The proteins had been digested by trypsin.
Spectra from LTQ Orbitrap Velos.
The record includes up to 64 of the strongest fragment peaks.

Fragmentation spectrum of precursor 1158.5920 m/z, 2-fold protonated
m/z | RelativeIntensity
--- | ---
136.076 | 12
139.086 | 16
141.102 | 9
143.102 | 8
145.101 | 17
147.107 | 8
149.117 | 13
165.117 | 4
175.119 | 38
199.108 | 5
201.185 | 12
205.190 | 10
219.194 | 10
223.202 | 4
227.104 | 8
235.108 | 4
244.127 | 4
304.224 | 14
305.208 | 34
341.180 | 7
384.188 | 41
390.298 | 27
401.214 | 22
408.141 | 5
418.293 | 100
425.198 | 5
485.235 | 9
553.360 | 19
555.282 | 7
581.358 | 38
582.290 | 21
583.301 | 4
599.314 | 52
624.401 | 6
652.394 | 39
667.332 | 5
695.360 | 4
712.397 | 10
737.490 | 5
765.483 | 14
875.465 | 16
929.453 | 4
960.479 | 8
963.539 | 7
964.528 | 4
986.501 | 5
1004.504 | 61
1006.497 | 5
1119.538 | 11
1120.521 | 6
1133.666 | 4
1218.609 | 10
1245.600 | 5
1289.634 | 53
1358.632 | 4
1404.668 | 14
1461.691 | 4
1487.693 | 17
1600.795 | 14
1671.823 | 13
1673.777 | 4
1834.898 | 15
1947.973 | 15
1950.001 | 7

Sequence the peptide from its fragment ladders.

Precursor: m/z 1158.5920; charge: 2+; neutral mass: 2315.169 Da.

Reading from the C-terminal end, the y series starts at water plus a proton (19.018):
y1 175.119: +156.101 = R
y3 401.214: +226.095 = a gap that may be E + P (this step gives no order)
y5 599.314: +198.100 = a gap that may be P + T (this step gives no order)
y6 712.397: +113.083 = L/I
y7 875.465: +163.068 = Y
y8 1004.504: +129.039 = E
y9 1119.538: +115.034 = D
y10 1218.609: +99.071 = V
y11 1289.634: +71.025 = A
y12 1404.668: +115.034 = D
From: last y ion; to: whole peptide (MH+); difference: 911.51 = a gap (residues unknown)

Series: b; read from: N-terminus; start: a proton (1.007):
b1 418.293: +417.286 = L/I with the terminal +304.21
b2 581.358: +163.065 = Y
b3 652.394: +71.036 = A
b4 765.483: +113.089 = L/I

b 765.483 plus y 1404.668 differs from the neutral mass plus two protons by 147.03 = M(+15.99)

So far the sequence reads [+304.2054]-LYALM[+15.9949]DAVDEYL{198.100}{226.095}R, with masses in place of the unread parts. L stands for leucine or isoleucine, which have the same mass.

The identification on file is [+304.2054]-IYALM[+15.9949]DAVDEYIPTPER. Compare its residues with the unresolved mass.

198.100 = PT (calculated 198.100)
226.095 = PE (calculated 226.095)
Its calculated mass is 2315.166 Da, and the precursor gives 2315.169.

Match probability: 99%
Ion assignments: 136.08 is immonium Y; 175.12 is y1; 199.11 is internal PT; 227.10 is internal PE; 235.11 is internal YA; 384.19 is y3-NH3; 390.30 is a1; 401.21 is y3; 408.14 is internal DEY; 418.29 is b1; 485.24 is y4-NH3; 553.36 is a2; 581.36 is b2; 582.29 is y5-NH3; 599.31 is y5; 624.40 is a3; 652.39 is b3; 695.36 is y6-NH3; 712.40 is y6; 737.49 is a4; 765.48 is b4; 875.47 is y7; 963.54 is b6-CH4SO; 986.50 is y8-H2O; 1004.50 is y8; 1119.54 is y9; 1218.61 is y10; 1289.63 is y11; 1404.67 is y12; 1487.69 is y13-CH4SO; 1671.82 is y15-CH4SO